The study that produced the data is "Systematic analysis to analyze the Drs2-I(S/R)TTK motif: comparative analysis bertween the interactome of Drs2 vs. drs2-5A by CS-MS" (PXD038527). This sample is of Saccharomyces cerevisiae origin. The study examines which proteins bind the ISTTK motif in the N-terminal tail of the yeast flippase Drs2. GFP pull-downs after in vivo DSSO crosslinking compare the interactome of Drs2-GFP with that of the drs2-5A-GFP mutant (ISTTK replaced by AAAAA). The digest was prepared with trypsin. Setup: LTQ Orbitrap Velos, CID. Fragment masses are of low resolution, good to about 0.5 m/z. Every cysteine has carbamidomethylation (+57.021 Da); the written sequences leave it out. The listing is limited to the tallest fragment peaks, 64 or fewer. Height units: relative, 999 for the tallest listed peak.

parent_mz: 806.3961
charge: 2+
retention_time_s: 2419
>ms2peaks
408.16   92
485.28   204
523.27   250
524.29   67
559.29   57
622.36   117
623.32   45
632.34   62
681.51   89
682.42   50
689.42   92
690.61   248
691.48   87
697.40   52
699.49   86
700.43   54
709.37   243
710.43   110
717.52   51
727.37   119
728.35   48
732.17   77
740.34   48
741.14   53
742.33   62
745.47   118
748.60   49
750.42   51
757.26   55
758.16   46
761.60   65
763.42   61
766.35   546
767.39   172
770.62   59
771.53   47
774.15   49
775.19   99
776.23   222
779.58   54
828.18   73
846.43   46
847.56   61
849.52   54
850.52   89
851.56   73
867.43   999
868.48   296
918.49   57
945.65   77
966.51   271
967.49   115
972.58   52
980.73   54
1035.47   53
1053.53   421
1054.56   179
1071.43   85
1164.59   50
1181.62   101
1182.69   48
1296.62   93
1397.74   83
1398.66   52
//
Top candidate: LTTDQSVTGSVDFNK
P(correct): 0.99
Mods: none
Precursor error: -0.7 ppm
Matched intensity: 65%
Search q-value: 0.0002
Organism: Saccharomyces cerevisiae
Peak annotations: {"y8": 867.43, "y7": 766.35, "y10": 1053.53, "y8 M+1": 868.48, "y9": 966.51, "y4": 523.27, "y6": 709.37, "y10 M+1": 1054.56, "y7 M+1": 767.39, "b7-H2O": 727.37, "b7": 745.47, "y5": 622.36, "y9 M+1": 967.49, "y6 M+1": 710.43, "y11": 1181.62, "y12": 1296.62, "y3": 408.16, "y13++": 699.49, "y13": 1397.74, "y4 M+1": 524.29, "b5": 559.29, "y8-H2O": 849.52, "y10-H2O": 1035.47, "b10-H2O": 972.58, "y13 M+1": 1398.66, "y11-NH3": 1164.59, "y11 M+1": 1182.69, "b8": 846.43, "y5 M+1": 623.32}